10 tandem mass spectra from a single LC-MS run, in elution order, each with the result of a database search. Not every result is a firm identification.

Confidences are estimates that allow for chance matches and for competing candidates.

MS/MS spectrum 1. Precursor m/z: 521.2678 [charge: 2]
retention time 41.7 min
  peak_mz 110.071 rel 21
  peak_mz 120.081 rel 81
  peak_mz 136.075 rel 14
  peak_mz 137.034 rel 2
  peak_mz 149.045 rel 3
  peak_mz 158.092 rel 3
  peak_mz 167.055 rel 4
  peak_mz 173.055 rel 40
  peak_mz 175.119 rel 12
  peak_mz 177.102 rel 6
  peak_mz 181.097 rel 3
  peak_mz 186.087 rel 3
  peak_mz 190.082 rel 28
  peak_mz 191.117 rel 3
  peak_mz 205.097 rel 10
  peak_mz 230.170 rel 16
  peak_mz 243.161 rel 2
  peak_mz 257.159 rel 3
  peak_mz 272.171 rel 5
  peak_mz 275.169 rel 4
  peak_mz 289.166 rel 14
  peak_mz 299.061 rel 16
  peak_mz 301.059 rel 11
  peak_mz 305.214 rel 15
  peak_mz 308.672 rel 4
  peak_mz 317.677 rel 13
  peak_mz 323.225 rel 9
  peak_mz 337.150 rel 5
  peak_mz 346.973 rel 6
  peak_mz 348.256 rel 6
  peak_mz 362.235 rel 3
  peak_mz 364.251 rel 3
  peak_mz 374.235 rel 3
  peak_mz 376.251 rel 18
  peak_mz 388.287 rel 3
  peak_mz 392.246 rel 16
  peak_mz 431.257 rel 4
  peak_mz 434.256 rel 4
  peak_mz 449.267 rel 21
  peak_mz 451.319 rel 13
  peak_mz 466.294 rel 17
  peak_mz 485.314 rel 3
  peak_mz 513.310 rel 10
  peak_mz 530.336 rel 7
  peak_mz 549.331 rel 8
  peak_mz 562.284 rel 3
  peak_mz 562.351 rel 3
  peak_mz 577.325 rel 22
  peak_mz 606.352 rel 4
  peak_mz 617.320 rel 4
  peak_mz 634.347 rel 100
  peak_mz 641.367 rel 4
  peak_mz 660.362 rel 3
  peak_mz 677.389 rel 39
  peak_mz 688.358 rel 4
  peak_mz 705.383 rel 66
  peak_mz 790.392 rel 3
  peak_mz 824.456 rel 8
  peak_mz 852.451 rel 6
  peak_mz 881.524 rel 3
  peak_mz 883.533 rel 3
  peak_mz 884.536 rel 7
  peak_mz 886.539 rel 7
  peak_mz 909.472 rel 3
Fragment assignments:
190.08 y2+ +GN
337.15 y3+ +F
392.25 b1+ +[+304.2071]-S
449.27 b2+ +G
577.33 b3+ +Q
634.35 b4+ +G
705.38 b5+ +A
852.45 b6+ +F
909.47 b7+ +G
173.06 y2-NH3+
431.26 b2-H2O+
617.32 b4-NH3+
688.36 b5-NH3+
364.25 a1+
549.33 a3+
606.35 a4+
677.39 a5+
824.46 a6+
158.09 int(GQ-CO)
177.10 int(FG-CO)
186.09 int(GQ)
205.10 int(FG)
120.08 Imm-F
305.21 tag ion
Ranked matches:
#1 [+304.2071]-SGQGAFGN - confident, 99%
Molecular formula: C38[13C]7H69N11[15N]2O15
Calculated monoisotopic mass: 1040.5212 Da
Error: -0.1 ppm
Intensity explained: 63%
Order taken from the database: none

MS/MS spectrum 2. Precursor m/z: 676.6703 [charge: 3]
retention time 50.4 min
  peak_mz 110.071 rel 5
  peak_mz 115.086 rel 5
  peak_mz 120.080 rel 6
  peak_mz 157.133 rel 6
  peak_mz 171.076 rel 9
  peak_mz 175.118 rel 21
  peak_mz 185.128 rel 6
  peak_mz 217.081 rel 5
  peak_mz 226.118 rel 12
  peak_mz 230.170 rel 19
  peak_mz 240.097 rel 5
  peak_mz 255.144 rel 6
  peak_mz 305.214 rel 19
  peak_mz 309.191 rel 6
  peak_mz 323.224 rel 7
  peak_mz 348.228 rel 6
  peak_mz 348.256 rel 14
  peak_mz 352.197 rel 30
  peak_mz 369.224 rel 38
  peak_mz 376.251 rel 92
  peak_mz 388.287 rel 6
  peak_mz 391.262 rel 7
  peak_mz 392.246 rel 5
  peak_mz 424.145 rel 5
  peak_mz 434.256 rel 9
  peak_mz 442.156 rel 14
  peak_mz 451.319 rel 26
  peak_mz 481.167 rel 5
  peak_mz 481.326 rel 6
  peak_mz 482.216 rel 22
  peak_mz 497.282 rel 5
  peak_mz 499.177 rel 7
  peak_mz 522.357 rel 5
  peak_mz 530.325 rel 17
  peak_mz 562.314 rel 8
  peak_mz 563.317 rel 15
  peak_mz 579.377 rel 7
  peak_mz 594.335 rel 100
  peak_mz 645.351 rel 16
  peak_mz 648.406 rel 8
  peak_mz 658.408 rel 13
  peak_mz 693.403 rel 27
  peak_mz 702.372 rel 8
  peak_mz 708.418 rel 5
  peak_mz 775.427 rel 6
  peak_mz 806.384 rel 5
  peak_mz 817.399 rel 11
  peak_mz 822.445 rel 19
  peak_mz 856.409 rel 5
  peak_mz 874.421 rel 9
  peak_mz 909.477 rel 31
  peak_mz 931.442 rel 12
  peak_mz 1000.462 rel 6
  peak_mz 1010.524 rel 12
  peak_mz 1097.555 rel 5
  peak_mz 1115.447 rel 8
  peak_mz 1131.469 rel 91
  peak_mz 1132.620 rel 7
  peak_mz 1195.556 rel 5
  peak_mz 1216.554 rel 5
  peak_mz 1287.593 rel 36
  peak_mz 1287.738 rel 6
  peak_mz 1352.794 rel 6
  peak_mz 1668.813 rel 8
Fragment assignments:
175.12 y1+ +R
369.22 y3+ +PP
497.28 y4+ +Q
594.34 y5+ +P
693.40 y6+ +V
822.45 y7+ +E
909.48 y8+ +S
1010.52 y9+ +T
1097.56 y10+ +S
376.25 b1+ +[+304.2071]-A
530.33 b3+ +PG
645.35 b4+ +N[+0.9840]
702.37 b5+ +G
817.40 b6+ +D
874.42 b7+ +G
931.44 b8+ +G
255.14 y2-NH3+
352.20 y3-NH3+
856.41 b7-H2O+
1000.46 b9-H2O+
348.26 a1+
217.08 int(SE)
226.12 int(PQ)
442.16 int(PGN[+0.9840]GD)
499.18 int(PGN[+0.9840]GDG)
305.21 tag ion
Ranked matches:
#1 [+304.2071]-APGN[+0.9840]GDGGSTSEVPQPPR - confident, 99%
Molecular formula: C78[13C]7H135N23[15N]2O32
Calculated monoisotopic mass: 2026.9881 Da
Error: +0.5 ppm
Intensity explained: 57%
Order taken from the database: P2-G3

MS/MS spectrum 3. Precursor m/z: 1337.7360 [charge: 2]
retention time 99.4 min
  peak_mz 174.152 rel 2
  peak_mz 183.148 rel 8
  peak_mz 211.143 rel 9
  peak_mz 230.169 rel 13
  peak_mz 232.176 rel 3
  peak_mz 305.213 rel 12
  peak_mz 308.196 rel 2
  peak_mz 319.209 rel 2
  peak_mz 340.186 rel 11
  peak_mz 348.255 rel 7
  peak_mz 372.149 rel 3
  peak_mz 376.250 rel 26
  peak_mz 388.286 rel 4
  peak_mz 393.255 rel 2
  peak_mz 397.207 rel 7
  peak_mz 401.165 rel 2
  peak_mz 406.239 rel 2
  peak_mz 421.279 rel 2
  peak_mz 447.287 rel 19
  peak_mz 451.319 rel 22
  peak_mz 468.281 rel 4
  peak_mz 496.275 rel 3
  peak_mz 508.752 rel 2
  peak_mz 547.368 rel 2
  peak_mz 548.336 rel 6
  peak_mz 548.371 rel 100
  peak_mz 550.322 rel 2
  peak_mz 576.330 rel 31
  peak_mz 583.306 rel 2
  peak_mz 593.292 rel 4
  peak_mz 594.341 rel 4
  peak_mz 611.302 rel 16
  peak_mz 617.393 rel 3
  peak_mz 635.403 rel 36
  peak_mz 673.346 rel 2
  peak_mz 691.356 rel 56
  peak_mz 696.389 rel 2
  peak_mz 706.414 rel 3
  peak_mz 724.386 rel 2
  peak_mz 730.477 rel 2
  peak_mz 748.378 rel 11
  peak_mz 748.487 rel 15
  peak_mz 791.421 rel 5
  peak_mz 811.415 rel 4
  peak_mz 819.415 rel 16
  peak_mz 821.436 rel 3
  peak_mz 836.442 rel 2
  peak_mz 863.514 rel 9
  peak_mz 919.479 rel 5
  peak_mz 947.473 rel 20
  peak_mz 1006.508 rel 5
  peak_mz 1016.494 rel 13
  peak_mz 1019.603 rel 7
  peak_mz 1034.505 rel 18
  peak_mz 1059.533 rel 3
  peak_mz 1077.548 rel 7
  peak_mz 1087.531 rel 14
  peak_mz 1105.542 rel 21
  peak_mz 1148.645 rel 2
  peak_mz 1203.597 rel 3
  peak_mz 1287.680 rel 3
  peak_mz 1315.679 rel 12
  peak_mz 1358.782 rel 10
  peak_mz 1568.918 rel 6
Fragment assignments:
451.32 y1+ +K[+304.2071]
548.37 y2+ +P
635.40 y3+ +S
748.49 y4+ +I
863.51 y5+ +D
1019.60 y7+ +GV
1148.65 y8+ +E
1358.78 y10+ +PL
1568.92 y12+ +PL
376.25 b1+ +[+304.2071]-A
447.29 b2+ +A
576.33 b3+ +E
691.36 b4+ +N[+0.9840]
748.38 b5+ +G
819.42 b6+ +A
947.47 b7+ +Q
1034.51 b8+ +S
1105.54 b9+ +A
1315.68 b11+ +PL
617.39 y3-H2O+
730.48 y4-H2O+
673.35 b4-H2O+
1016.49 b8-H2O+
1087.53 b9-H2O+
348.26 a1+
548.34 a3+
791.42 a6+
919.48 a7+
1006.51 a8+
1077.55 a9+
1287.68 a11+
183.15 int(PL-CO)
211.14 int(PL)
308.20 int(PLP)
340.19 int(PLE)
372.15 int(N[+0.9840]GAQ)
397.21 int(PLEG)
401.17 int(EGVD)
421.28 int(PLPL)
496.28 int(PLEGV)
550.32 int(PLPLE)
611.30 int(PLEGVD)
305.21 tag ion
Ranked matches:
#1 [+304.2071]-AAEN[+0.9840]GAQSAPLPLEGVDISPK[+304.2071] isolated at M+1 - fairly confident, 90%
Molecular formula: C105[13C]14H195N25[15N]4O39
Calculated monoisotopic mass: 2672.4518 Da
Intensity explained: 90%
Order taken from the database: P10-L11, P12-L13, G15-V16

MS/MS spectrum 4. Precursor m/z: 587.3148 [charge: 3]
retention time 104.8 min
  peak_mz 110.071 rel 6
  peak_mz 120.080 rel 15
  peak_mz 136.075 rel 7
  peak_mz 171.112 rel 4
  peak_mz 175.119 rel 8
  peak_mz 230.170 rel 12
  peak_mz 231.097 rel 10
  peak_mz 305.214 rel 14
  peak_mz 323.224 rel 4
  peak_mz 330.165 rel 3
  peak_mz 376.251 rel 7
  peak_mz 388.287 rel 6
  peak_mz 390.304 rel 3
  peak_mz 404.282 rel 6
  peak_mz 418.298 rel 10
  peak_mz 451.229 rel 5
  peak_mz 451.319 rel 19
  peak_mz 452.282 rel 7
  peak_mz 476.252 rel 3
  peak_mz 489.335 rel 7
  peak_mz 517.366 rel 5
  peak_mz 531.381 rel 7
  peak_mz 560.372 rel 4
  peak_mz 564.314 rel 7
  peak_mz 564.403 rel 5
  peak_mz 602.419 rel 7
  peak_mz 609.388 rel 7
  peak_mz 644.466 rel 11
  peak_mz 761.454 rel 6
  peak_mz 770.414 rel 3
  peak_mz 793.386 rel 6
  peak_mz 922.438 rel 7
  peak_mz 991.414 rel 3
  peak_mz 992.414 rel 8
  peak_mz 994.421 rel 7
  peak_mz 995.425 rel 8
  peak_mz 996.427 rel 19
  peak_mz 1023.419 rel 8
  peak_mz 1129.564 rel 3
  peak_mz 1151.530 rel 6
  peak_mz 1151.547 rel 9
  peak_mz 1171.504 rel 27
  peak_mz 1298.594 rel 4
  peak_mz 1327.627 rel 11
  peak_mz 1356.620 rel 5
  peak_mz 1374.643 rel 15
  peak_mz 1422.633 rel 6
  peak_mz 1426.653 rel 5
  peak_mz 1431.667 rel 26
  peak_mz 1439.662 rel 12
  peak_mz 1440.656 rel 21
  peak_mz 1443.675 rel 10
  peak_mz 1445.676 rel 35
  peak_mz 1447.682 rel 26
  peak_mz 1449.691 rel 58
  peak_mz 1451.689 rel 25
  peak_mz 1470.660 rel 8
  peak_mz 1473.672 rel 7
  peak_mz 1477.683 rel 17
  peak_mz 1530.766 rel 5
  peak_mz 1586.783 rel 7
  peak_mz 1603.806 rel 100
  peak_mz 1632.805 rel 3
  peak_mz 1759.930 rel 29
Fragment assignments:
451.32 y1+ +K[+304.2071]
609.39 y3+ +AS
452.28 b1+ +[+304.2071]-F
770.41 b4+ +FGN
1151.55 b7+ +LMD[+21.9819]
1759.93 precursor+
120.08 Imm-F
305.21 tag ion
Ranked matches:
#1 [+304.2071]-FFGNLMDASK[+304.2071], carrying a sodium ion in place of a proton (+21.982 Da) at an undetermined site - doubtful, 30%

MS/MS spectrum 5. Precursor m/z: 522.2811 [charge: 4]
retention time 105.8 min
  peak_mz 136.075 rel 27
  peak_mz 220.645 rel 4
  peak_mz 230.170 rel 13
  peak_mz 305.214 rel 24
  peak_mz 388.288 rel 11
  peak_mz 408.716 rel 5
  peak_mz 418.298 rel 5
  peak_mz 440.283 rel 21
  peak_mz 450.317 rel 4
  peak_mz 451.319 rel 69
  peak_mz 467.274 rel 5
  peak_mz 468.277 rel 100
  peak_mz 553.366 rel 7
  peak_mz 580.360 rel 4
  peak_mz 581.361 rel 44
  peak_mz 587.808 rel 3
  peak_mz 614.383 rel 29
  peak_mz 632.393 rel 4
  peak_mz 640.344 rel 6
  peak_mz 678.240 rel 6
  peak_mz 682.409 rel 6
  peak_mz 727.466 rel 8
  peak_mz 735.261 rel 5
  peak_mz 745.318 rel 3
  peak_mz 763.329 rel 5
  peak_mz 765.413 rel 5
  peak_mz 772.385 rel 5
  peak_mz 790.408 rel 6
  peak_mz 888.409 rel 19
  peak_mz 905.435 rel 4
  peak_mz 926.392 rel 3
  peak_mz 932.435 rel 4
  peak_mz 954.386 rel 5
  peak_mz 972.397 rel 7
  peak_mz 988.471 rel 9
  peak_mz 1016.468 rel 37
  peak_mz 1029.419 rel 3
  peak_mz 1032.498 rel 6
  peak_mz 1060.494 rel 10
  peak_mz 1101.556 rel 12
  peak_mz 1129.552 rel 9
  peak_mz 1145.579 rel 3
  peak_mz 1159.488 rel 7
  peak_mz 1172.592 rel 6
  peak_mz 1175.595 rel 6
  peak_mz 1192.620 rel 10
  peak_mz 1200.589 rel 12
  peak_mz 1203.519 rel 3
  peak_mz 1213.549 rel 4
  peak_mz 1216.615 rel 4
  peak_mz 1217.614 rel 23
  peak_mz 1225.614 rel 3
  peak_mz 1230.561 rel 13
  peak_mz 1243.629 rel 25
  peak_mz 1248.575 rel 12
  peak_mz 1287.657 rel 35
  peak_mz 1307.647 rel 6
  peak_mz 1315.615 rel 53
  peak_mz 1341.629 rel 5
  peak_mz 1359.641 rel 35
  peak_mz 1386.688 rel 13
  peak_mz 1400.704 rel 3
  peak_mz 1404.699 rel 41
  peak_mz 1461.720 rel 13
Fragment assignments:
451.32 y1+ +K[+304.2071]
614.38 y2+ +Y
727.47 y3+ +L
1192.62 y7+
1307.65 y8+ +D
1404.70 y9+ +P
468.28 b1+ +[+304.2071]-Y
581.36 b2+ +I
682.41 b3+ +T
1359.64 b9+
1175.60 y7-NH3+
587.81 y7-H2O++
1386.69 y9-H2O+
1341.63 b9-H2O+
440.28 a1+
553.37 a2+
678.24 int(PDQLAD[+37.9469])
136.08 Imm-Y
305.21 tag ion
Ranked matches:
#1 [+304.2071]-YITPDQLADLYK[+304.2071] with a calcium ion in place of two protons (+37.947 Da); the site is not settled - fairly confident, 90%

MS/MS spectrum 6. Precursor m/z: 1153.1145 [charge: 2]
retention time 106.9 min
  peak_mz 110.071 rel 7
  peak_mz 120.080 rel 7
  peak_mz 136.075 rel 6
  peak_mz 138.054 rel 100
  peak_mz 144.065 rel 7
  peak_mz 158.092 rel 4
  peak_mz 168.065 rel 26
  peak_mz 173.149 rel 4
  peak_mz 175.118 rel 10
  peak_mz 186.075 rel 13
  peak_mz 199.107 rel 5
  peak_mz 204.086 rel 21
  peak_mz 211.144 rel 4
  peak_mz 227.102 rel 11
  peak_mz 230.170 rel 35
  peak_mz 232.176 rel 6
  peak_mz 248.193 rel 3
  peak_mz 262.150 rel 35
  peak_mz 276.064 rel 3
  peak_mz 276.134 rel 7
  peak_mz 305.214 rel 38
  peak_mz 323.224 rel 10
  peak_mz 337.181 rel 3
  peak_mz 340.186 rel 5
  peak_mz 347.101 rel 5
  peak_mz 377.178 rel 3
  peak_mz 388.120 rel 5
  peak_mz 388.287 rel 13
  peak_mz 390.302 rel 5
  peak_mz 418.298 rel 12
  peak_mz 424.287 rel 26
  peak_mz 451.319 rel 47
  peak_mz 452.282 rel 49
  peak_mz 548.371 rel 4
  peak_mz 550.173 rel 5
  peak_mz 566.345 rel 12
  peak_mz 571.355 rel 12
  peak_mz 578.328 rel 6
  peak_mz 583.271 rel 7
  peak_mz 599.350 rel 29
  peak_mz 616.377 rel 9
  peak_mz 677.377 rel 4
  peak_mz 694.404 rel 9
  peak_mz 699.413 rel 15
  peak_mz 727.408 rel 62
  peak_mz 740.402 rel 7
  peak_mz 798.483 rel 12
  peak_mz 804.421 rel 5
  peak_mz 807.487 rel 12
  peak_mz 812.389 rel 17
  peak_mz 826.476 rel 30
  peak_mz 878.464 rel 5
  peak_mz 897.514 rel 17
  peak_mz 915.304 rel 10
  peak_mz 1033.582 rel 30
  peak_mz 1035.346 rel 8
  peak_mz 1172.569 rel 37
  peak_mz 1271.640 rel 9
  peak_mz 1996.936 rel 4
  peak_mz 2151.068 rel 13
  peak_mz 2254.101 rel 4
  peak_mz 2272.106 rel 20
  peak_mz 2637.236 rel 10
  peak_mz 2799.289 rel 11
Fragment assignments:
451.32 y1+ +K[+304.2071]
566.35 y2+ +D
694.40 y3+ +Q
807.49 y4+ +L
1033.58 y6+ +PE
452.28 b1+ +[+304.2071]-F
599.35 b2+ +F
727.41 b3+ +Q
826.48 b4+ +V
897.51 b5+ +A
1172.57 b7+ +C[+57.0215]D
1271.64 b8+ +V
677.38 y3-NH3+
424.29 a1+
571.36 a2+
699.41 a3+
798.48 a4+
199.11 int(PE-CO)
227.10 int(PE)
276.06 int(C[+57.0215]D)
276.13 int(FQ)
340.19 int(PEL)
347.10 int(AC[+57.0215]D)
583.27 int(PELQD)
120.08 Imm-F
305.21 tag ion
Ranked matches:
#1 [+304.2071]-FFQVAC[+57.0215]DVPELQDK[+304.2071] isolated at M+1 - confident, 99%
Molecular formula: C92[13C]14H164N20[15N]4O30S
Calculated monoisotopic mass: 2303.2117 Da
Intensity explained: 51%
Order taken from the database: C6-D7, P9-E10

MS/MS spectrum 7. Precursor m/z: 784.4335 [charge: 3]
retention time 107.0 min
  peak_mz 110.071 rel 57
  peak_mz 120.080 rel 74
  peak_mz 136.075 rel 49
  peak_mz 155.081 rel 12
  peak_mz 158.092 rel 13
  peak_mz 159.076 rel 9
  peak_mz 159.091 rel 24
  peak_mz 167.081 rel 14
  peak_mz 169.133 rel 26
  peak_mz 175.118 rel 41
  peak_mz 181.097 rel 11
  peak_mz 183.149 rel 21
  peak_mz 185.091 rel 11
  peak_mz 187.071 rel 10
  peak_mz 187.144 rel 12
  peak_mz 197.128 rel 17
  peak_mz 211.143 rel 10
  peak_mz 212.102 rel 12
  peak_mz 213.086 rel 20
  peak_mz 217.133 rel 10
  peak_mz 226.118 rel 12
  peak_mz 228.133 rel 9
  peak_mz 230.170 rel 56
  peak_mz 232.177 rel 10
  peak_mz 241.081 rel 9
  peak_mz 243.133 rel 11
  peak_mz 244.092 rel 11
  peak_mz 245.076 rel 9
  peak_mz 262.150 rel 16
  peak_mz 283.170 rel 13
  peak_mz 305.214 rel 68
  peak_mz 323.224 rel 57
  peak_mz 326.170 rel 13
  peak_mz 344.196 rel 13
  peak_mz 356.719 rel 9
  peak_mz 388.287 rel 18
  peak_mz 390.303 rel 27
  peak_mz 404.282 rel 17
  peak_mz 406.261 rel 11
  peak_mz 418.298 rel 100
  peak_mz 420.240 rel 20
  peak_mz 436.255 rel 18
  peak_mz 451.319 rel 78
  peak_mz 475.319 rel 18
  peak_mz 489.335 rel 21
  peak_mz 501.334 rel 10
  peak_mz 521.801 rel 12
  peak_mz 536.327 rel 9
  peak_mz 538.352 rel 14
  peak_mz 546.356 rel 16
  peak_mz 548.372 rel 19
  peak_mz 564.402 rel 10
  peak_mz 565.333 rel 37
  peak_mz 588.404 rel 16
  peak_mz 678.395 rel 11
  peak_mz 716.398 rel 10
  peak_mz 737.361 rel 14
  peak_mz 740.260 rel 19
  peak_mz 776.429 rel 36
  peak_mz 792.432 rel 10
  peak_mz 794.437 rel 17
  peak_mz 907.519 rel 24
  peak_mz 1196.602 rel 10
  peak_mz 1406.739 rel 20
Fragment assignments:
175.12 y1+ +R
792.43 y6+
1196.60 y9+ +FEQ
1406.74 y11+ +PL
521.80 b6++
716.40 b9++ +LFE
158.09 y1-NH3+
120.08 Imm-F
136.08 Imm-Y
305.21 tag ion
Ranked matches:
#1 [+304.2071]-RQNLEPLFEQYINNLR - tentative, 40%

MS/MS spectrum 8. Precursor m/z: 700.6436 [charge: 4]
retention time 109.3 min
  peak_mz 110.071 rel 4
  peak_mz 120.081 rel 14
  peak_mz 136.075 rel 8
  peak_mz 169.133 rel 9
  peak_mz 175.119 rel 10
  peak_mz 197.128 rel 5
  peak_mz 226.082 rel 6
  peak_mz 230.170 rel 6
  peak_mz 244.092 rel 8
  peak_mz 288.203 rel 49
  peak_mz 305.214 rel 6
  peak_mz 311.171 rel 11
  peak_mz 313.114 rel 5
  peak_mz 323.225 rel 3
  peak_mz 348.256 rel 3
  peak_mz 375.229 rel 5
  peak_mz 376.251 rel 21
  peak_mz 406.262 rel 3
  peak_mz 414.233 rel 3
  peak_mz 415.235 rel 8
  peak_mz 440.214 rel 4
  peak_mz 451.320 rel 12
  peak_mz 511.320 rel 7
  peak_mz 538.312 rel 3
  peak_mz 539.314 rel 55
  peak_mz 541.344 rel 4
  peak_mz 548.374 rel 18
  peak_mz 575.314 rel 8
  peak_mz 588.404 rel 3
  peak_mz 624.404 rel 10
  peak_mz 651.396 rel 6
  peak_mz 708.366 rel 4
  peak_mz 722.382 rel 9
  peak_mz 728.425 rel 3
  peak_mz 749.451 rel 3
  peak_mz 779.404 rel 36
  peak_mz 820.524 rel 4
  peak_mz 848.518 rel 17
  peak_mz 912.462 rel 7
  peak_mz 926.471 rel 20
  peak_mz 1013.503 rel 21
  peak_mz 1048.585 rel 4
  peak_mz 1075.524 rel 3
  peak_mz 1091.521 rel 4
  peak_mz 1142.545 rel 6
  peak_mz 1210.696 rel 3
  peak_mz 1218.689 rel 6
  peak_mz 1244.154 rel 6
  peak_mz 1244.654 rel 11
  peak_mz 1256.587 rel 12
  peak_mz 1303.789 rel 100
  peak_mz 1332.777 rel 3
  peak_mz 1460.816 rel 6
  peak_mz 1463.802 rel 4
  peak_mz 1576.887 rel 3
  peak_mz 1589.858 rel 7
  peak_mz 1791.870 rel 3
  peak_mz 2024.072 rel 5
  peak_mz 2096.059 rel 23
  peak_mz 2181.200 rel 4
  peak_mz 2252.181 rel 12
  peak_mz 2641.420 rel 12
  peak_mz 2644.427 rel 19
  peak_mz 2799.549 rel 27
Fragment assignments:
451.32 y1+ +K[+304.2071]
548.37 y2+ +P
1210.70 y8+
1048.59 b6+
1218.69 b8+ +LG
1460.82 b10+ +LE
1589.86 b11+ +E
2024.07 b15+
2252.18 b17+ +LD
541.34 b2-NH3+
2799.55 precursor+
120.08 Imm-F
305.21 tag ion
Ranked matches:
#1 [+304.2071]-RPFTQNLGLEELGIELDPK[+304.2071] with a sodium ion in place of a proton (+21.982 Da); the site is not settled - tentative, 40%

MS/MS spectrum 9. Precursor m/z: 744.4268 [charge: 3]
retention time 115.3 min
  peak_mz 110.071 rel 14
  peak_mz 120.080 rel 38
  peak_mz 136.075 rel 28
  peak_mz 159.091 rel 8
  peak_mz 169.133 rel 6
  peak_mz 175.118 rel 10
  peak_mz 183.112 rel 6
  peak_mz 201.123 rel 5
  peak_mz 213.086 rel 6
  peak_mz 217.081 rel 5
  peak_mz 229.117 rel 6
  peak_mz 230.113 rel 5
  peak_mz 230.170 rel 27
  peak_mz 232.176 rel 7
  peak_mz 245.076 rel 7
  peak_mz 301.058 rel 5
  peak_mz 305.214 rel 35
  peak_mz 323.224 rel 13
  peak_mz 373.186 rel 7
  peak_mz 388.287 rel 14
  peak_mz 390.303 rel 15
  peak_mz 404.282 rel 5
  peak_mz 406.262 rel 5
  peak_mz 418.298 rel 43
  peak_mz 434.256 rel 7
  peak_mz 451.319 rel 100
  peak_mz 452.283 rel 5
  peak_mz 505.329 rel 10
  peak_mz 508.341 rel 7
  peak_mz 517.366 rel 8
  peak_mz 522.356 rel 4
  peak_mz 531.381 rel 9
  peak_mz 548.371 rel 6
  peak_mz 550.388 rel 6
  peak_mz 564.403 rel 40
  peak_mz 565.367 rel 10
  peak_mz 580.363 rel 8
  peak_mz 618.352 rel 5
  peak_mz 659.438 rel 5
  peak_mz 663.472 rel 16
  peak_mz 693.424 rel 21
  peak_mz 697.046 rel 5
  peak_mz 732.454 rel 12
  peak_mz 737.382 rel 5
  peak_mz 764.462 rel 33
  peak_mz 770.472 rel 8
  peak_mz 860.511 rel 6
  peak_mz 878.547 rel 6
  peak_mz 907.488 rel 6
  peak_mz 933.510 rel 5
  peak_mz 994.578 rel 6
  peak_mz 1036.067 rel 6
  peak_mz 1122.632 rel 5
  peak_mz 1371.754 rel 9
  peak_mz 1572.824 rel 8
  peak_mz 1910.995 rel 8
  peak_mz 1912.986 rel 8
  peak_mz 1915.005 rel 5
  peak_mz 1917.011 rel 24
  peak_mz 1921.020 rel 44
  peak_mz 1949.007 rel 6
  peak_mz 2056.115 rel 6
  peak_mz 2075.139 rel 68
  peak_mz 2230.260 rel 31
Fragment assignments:
451.32 y1+ +K[+304.2071]
522.36 y2+ +A
693.42 y4+ +GN
1371.75 y10+
1572.82 y12+ +SN
907.49 y14++ +LQ
418.30 b1+ +[+304.2071]-L
531.38 b2+ +L
659.44 b3+ +Q
860.51 b5+ +SN
505.33 y2-NH3+
390.30 a1+
120.08 Imm-F
305.21 tag ion
Ranked matches:
#1 [+304.2071]-LLQSNPVLEAFGNAK[+304.2071] and a sodium ion in place of a proton (+21.982 Da), position not fixed by the fragments - fairly confident, 90%

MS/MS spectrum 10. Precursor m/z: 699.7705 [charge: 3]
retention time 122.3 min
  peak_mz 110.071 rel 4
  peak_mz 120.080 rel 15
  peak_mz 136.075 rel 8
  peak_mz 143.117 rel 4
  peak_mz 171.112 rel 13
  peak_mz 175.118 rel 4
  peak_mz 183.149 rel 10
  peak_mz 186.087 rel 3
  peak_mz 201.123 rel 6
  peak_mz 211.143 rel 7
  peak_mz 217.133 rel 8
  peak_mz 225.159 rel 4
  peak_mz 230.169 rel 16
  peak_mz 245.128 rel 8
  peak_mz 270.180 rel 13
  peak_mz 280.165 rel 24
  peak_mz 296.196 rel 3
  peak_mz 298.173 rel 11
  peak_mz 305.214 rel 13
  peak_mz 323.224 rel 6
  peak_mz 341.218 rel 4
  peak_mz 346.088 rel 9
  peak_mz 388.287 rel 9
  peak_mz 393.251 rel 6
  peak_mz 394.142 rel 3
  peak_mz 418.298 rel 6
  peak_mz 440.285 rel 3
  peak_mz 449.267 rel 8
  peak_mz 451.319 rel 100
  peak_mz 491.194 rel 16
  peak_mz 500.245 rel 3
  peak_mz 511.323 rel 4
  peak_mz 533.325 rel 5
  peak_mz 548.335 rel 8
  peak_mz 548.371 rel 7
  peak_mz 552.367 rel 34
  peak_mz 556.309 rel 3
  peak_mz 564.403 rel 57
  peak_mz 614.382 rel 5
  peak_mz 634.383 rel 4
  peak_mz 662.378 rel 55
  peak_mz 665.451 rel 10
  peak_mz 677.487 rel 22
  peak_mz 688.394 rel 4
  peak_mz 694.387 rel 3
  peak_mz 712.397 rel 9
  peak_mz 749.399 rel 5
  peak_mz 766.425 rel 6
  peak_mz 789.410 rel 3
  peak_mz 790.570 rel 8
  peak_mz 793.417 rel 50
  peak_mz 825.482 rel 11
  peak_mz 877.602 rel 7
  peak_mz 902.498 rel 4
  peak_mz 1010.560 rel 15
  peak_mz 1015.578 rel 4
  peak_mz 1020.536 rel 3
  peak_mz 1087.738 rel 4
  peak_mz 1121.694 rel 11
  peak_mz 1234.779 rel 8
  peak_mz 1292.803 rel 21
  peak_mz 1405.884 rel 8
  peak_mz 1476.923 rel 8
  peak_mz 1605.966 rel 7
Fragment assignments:
451.32 y1+ +K[+304.2071]
564.40 y2+ +L
677.49 y3+ +L
790.57 y4+ +L
877.60 y5+ +S
1087.74 y7+ +PL
171.11 b2+ +VA
270.18 b3+ +V
440.29 b5+ +LG
511.32 b6+ +A
712.40 b9+ +SGG
825.48 b10+ +I
1010.56 b12+ +GQ
694.39 b9-H2O+
143.12 a2+
341.22 int(AVLG)
305.21 tag ion
Ranked matches:
#1 VAVLGASGGIGQPLSLLLK[+304.2071] - confident, 99%
Molecular formula: C90[13C]7H170N22[15N]2O26
Calculated monoisotopic mass: 2096.2894 Da
Error: +0.1 ppm
Intensity explained: 38%
Order taken from the database: V1-A2, L4-G5, S7-G9, G11-Q12, P13-L14

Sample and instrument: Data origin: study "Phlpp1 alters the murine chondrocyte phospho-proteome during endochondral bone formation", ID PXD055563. Sampled organism(s): Mus musculus. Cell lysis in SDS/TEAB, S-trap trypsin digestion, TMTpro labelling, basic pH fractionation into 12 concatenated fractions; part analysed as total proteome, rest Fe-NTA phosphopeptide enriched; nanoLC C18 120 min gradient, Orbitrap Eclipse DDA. Experimental condition: material: chondrocytes; extract: total protein (unenriched); fraction: 09. Enzyme used for proteolysis: trypsin.